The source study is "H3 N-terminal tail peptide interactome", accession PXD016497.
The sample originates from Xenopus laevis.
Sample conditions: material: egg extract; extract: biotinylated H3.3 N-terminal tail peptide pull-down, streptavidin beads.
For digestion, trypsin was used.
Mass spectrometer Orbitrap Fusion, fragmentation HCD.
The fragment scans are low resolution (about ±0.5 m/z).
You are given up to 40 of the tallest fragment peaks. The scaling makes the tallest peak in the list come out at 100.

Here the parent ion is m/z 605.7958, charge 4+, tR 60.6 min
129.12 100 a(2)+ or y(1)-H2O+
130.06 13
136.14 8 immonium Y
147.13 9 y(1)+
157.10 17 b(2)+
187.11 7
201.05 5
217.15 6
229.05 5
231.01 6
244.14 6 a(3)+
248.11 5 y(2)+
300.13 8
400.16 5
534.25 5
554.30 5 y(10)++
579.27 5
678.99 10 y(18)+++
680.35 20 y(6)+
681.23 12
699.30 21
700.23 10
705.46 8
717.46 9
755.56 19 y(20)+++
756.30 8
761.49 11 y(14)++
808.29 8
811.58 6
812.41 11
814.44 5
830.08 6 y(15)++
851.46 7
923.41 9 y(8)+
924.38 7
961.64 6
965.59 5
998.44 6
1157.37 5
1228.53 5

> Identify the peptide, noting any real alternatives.
GVDDLDFHIGDEAIDKPTYATK, 99%

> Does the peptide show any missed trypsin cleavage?
The peptide contains none.